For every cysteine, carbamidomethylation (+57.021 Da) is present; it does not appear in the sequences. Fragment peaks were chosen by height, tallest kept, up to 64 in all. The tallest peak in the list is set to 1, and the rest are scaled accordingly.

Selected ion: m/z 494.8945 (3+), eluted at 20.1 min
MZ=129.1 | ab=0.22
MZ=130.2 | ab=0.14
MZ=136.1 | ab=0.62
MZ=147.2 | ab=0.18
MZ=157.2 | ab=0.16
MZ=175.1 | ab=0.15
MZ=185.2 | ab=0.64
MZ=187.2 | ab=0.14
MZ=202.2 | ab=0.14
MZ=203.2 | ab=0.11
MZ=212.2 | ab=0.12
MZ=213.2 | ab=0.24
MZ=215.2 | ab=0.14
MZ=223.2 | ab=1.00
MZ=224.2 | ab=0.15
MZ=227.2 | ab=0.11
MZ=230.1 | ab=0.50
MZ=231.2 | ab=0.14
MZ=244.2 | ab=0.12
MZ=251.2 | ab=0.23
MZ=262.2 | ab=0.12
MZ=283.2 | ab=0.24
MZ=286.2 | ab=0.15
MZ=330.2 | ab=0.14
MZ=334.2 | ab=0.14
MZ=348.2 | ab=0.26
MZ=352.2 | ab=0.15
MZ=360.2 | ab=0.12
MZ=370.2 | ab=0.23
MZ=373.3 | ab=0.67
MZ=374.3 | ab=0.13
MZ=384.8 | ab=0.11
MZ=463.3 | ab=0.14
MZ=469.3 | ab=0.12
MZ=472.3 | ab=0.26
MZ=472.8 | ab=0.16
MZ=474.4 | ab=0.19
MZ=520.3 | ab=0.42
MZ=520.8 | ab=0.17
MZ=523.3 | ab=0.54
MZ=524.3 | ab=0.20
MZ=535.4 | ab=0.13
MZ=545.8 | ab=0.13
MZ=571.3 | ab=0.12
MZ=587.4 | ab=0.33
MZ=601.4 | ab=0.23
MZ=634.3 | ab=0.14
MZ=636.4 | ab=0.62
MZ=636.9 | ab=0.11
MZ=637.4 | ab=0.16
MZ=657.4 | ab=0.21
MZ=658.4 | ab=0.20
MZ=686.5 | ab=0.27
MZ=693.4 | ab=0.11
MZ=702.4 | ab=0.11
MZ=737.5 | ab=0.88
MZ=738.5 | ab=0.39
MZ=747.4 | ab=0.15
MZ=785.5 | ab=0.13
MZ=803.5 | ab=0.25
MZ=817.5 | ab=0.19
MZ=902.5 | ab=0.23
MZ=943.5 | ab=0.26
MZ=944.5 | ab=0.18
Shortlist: {"DNYFGTQFHPEK": 0.99}
PTMs: none
Calculated monoisotopic mass: 1481.6575 Da
Error: +2.8 ppm
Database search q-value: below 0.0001
Source protein: Imidazole glycerol phosphate synthase subunit HisH (hisH, A9A5X2)
Position in protein: 171-182
Organism: Nitrosopumilus maritimus
Order not shown by the fragments: D1-N2, G5-T6, F8-H9, P10-E11
Assigned peaks: 373.3 -> y3, 136.1 -> Y immonium, 523.3 -> b4-17, 230.1 -> b2, 943.5 -> y8, 472.3 -> y8^2, 213.2 -> b2-17, 129.1 -> y1-18, 657.4 -> y5, 524.3 -> b4-17 isotope, 944.5 -> y8 isotope, 147.2 -> y1, 202.2 -> a2, 785.5 -> y6, 545.8 -> y9^2, 374.3 -> y3 isotope, 212.2 -> b2-18

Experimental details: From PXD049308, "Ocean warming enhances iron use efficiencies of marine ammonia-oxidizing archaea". The origin of the sample is Nitrosopumilus maritimus SCM1. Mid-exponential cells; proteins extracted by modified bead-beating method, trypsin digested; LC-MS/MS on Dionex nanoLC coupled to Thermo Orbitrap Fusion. The sample: strain: SCM1; material: whole cells; medium: trace metal clean medium with 1 mM ammonia. The digest was prepared with trypsin. These spectra were measured on Orbitrap Fusion. Expect fragment mass errors of up to 0.5 m/z.